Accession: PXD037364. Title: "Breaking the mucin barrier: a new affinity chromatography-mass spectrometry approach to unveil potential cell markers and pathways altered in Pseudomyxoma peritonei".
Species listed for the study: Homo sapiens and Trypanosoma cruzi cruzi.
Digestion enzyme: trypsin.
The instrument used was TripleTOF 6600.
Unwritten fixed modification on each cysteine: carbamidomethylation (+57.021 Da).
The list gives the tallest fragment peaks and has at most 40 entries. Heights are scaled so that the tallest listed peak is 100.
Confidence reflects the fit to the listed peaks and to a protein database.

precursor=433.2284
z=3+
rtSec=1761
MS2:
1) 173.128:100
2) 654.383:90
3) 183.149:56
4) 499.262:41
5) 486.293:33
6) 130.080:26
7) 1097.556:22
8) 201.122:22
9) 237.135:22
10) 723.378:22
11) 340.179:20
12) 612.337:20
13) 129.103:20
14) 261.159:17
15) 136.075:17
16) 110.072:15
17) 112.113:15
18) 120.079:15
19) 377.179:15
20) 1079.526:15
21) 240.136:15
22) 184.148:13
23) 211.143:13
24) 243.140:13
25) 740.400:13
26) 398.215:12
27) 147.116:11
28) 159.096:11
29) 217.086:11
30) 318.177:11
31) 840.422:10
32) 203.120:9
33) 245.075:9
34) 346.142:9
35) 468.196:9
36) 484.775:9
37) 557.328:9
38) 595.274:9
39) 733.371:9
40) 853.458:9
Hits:
1. SLEDLQLTHNK | near certain, 99%
Modified residues: none; Molecular formula: C55H92N16O20; Calculated mass: 1296.6674 Da; Precursor mass error: -3.1 ppm; Intensity explained: 37%; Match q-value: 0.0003; Species: Homo sapiens; Residues the ladder does not order: S1-L2, E3-L5, N10-K11
Marked peaks: 110.072 [Imm-H], 129.103 [y(1)-H2O], 173.128 [a(2)], 201.122 [b(2)], 261.159 [y(2)], 398.215 [y(3)], 499.262 [y(4)], 612.337 [y(5)], 723.378 [y(6)-NH3], 740.400 [y(6)], 1097.556 [y(9)]